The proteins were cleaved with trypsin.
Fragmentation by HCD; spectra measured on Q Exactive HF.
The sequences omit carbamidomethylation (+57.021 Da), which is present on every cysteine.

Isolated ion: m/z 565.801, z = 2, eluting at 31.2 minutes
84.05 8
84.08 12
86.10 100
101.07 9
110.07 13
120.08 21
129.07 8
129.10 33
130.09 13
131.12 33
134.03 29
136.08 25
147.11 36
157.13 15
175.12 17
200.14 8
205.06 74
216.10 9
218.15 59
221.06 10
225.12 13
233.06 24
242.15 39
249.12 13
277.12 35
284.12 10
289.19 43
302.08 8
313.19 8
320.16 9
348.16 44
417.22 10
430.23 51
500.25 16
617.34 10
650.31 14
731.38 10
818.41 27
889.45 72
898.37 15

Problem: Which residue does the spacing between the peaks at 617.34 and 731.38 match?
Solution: The step is 114.04; asparagine (N) has residue mass 114.04 and matches it.

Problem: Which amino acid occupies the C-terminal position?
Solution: R, that is, arginine.

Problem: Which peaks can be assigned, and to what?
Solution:
- imm L/I, 86.10
- y9, 889.45
- b2, 242.15
- y8, 818.41
- y1, 175.12
- y10-H2O++, 500.25
- b2-NH3, 225.12
- y6, 617.34
- y4, 417.22
- y7, 731.38
- imm Q, 101.07
- imm Q-NH3, 84.05
- b3, 313.19

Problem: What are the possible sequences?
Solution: IQASNSLNAGR, very strong, 99%

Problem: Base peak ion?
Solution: m/z: 86.10 | Ion: imm L/I | Description: the immonium ion of leucine or isoleucine

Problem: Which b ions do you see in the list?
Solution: b2 and b3.

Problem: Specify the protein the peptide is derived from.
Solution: V-type proton ATPase subunit E (vha-8, Q95X44, Caenorhabditis elegans), residues 70 to 80.

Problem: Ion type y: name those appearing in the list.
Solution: y1, y4, y6, y7, y8 and y9.